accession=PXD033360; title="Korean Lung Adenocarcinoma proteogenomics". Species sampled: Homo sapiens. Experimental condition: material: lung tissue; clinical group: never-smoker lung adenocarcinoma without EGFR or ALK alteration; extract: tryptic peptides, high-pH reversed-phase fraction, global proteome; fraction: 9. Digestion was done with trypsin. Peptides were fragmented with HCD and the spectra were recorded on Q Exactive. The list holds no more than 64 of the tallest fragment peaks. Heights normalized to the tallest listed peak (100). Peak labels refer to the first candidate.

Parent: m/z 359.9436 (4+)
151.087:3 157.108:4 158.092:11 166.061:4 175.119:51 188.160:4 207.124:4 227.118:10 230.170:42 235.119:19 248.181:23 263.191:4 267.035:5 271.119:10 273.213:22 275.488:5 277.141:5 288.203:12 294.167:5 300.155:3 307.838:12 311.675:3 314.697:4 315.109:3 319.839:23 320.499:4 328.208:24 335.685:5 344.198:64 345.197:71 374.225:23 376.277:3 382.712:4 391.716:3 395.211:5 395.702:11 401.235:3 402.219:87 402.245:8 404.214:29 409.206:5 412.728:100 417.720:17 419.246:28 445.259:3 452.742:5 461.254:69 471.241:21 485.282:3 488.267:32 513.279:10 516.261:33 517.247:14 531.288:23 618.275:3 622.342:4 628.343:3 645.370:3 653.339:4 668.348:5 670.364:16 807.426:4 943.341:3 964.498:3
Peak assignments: 175.119: y1 | 288.203: y2 | 402.245: y3 | 531.288: y4 | 344.198: y5++ | 412.728: y6++ | 275.488: y6+++ | 461.254: y7++ | 307.838: y7+++ | 345.197: b1 | 402.219: b2 | 516.261: b3 | 157.108: y1-H2O | 158.092: y1-NH3 | 513.279: y4-H2O | 670.364: y5-NH3 | 335.685: y5-NH3++ | 807.426: y6-NH3 | 404.214: y6-NH3++ | 452.742: y7-NH3++ | 374.225: a2 | 488.267: a3 | 207.124: internal-PH-CO | 235.119: internal-PH | 294.167: internal-HR | 230.170: whole tag
Suggested sequence: (tmt)-N(deam)GNPHRENLR (0.99)
Elemental formula: C56[13C]4H98N21[15N]O19 | Error: -2.1 ppm | Source protein: Angiogenin (ANG, P03950) | Residues: 85-94 | Measured neutral mass: 1435.745 Da